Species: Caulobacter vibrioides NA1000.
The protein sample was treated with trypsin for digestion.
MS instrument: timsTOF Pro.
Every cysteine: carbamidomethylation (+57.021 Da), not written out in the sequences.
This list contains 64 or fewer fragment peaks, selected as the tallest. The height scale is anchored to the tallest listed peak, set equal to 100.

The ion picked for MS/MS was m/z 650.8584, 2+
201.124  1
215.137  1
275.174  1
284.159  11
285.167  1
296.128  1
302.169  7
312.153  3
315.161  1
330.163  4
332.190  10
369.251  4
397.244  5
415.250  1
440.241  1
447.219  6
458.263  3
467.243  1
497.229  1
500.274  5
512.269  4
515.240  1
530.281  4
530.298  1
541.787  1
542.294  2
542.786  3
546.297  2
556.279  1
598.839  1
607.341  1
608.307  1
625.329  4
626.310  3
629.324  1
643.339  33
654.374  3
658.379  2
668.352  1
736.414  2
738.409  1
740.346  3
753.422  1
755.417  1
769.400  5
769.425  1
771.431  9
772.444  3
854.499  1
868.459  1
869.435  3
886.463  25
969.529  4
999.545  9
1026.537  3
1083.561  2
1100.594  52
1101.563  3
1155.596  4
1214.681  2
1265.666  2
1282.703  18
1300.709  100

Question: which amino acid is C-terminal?
K (lysine).

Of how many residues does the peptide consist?
12 residues long.

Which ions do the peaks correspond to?
275.17 (y2) | 332.19 (y3) | 447.22 (y4) | 546.30 (y5) | 643.34 (y6) | 771.43 (y7) | 886.46 (y8) | 999.55 (y9) | 500.27 (y9 2+) | 1100.59 (y10) | 607.34 (y11 2+) | 201.12 (b2) | 302.17 (b3) | 415.25 (b4) | 530.28 (b5) | 658.38 (b6) | 755.42 (b7) | 854.50 (b8) | 969.53 (b9) | 1026.54 (b10) | 315.16 (y3-NH3) | 625.33 (y6-H2O) | 626.31 (y6-NH3) | 753.42 (y7-H2O) | 868.46 (y8-H2O) | 869.44 (y8-NH3) | 1083.56 (y10-NH3) | 541.79 (y10-H2O 2+) | 542.29 (y10-NH3 2+) | 598.84 (y11-NH3 2+) | 284.16 (b3-H2O) | 397.24 (b4-H2O) | 512.27 (b5-H2O) | 738.41 (b7-NH3) | 1300.71 (p) | 215.14 (int LT) | 312.15 (int PVD) | 330.16 (int TLD) | 458.26 (int TLDK)

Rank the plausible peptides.
SLTLDKPVDGQK, near certain

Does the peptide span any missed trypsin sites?
It has none.

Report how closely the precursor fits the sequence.
The expected m/z is 650.8590, making the error -0.9 ppm.

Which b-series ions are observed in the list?
b2, b3, b4, b5, b6, b7, b8, b9 and b10.